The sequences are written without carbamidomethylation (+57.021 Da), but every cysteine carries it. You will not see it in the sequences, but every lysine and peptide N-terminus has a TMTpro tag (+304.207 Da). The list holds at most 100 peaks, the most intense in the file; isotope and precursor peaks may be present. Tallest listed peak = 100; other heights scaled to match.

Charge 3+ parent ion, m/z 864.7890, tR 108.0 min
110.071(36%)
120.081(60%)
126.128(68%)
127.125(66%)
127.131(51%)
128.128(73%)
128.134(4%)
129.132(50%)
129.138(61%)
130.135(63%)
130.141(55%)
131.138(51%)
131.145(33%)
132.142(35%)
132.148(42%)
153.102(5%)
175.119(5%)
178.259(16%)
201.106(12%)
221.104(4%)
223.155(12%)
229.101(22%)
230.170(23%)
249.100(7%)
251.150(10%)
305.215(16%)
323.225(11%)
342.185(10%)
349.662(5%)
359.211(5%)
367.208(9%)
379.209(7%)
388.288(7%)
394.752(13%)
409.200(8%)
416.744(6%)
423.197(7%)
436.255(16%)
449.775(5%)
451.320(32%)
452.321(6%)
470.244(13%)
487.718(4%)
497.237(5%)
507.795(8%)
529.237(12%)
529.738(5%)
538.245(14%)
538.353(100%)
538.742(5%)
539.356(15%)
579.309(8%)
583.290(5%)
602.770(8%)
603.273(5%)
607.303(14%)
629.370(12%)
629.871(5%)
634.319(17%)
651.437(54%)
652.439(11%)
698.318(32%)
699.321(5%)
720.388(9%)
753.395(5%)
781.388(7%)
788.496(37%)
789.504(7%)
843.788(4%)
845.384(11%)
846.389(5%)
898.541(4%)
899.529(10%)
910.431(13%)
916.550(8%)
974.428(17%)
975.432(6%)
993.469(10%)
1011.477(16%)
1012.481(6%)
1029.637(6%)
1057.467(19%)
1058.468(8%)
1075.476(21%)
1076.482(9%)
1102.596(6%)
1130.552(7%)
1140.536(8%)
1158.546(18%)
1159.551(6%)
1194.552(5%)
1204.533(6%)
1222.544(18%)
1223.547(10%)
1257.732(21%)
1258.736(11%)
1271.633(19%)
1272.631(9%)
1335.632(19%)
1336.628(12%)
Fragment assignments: y1 451.320, y2 538.353, y3 651.437, y4 788.496, y4²⁺ 394.752, y5 916.550, y6 1029.637, y8 1257.732, y8²⁺ 629.370, b1 436.255, b2 583.290, b3 698.318, b4 845.384, b5 974.428, b6 1075.476, b7 1222.544, b8 1335.632, y5-H2O 898.541, y5-NH3 899.529, y5-H2O²⁺ 449.775, b3-CH4SO 634.319, b4-CH4SO 781.388, b5-CH4SO 910.431, b6-CH4SO 1011.477, b6-H2O 1057.467, b7-CH4SO 1158.546, b7-H2O 1204.533, b8-CH4SO 1271.633, a7 1194.552, PM-CO internal 201.106, HI-CO internal 223.155, PM internal 229.101, HI internal 251.150, LPM internal 342.185, LQH internal 379.209, PMLQ internal 470.244, PMLQH internal 607.303, PMLQHI internal 720.388, H immonium 110.071, F immonium 120.081, intact tag 305.215, reporter 126.128, reporter 127.125, reporter 127.131, reporter 128.128, reporter 128.134, reporter 129.132, reporter 129.138, reporter 130.135, reporter 130.141, reporter 131.138, reporter 131.145, reporter 132.142, reporter 132.148, y1 M+1 452.321, y2 M+1 539.356, y8²⁺ M+1 629.871, y3 M+1 652.439, b3 M+1 699.321, y4 M+1 789.504, b4 M+1 846.389, b5 M+1 975.432, b6-CH4SO M+1 1012.481, b6-H2O M+1 1058.468, b6 M+1 1076.482, b7-CH4SO M+1 1159.551, b7 M+1 1223.547, y8 M+1 1258.736, b8-CH4SO M+1 1272.631, b8 M+1 1336.628
Possible identities:
- MM(+15.99)DFETFLPMLQHISK (95%)
PTMs: oxidation on M2; Formula: C105[13C]14H188N22[15N]4O31S3; Theoretical neutral mass: 2591.3447 Da; Precursor mass error: +0.2 ppm; Intensity explained: 87%; Bond coverage: 14 of 15; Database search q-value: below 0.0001; Protein match: Myosin light chain 3 (Myl3, P09542); Protein positions: 117-132; Observed mass: 2591.345 Da

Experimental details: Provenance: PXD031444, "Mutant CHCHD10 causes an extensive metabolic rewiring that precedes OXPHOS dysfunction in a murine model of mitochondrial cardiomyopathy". The biological source of the sample is Mus musculus. The sample: material: heart. The peptides result from digestion with trypsin. These are HCD spectra acquired on Orbitrap Fusion Lumos.